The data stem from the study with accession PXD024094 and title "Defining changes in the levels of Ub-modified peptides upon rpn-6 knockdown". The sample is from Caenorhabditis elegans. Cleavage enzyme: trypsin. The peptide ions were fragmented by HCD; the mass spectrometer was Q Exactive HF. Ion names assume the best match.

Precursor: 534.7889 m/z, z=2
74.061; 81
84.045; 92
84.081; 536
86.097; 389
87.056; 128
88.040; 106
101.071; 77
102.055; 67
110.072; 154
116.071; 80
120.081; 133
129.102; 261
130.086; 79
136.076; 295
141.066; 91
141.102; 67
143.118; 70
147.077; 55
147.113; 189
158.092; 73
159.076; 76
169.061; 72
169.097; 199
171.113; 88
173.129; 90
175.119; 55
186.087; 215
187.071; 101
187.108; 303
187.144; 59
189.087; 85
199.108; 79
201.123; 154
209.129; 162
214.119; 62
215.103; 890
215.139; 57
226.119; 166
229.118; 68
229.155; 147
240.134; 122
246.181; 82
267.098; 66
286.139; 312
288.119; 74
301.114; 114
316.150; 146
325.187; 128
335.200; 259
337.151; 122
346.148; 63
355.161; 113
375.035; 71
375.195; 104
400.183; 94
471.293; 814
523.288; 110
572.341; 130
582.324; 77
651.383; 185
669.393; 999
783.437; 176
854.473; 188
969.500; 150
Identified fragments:
  669.393 y6
  215.103 b2
  471.293 y4
  84.081 imm. K-17
  286.139 b3
  187.108 a2
  129.102 y1-18
  335.200 y6(2+)
  186.087 internal AN
  147.113 y1
  854.473 y8
  651.383 y6-18
  783.437 y7
  226.119 internal PQ
  969.500 y9
  229.155 y2-17
  572.341 y5
  87.056 imm. N
  325.187 internal PQV
  301.114 internal DAN
  523.288 internal PTPQV
  88.040 imm. D
  187.071 internal DA
  400.183 b4
  84.045 imm. Q-17
  171.113 internal PT-28
  246.181 y2
  74.061 imm. T
  130.086 y1-17
  199.108 internal PT
  101.071 imm. Q
  159.076 internal DA-28
  158.092 internal AN-28
Best candidate: VDANPTPQVK [0.99]
Bonds covered: 8 of 9
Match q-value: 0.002
Source protein: Disorganized muscle protein 1 (dim-1, Q18066)
Organism: Caenorhabditis elegans
Specificity: one end was not made by the enzyme
Residues whose order the peaks leave open: P7-Q8